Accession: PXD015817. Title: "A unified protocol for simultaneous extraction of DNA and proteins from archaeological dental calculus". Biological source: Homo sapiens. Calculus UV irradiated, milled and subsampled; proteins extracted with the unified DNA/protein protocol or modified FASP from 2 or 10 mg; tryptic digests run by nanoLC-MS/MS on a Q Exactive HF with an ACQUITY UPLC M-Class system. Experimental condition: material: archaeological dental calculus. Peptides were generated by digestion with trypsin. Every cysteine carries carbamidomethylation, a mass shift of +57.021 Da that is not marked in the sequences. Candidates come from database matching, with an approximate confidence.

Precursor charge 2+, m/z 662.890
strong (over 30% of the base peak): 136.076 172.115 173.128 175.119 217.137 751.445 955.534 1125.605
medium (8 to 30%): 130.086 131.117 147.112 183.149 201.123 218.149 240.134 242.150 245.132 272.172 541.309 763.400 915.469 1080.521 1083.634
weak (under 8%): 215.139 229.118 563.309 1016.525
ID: LQKGFPLPTPAR
ID confidence: 90%
PTMs: none
Molecular formula: C62H101N17O15
Calculated mass: 1323.7663 Da
Share of listed intensity explained: 40%
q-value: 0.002
Organism: Homo sapiens
Marked peaks: 175.119 -> y1; 242.150 -> b2; 541.309 -> y5; 751.445 -> y7; 955.534 -> y9; 1083.634 -> y10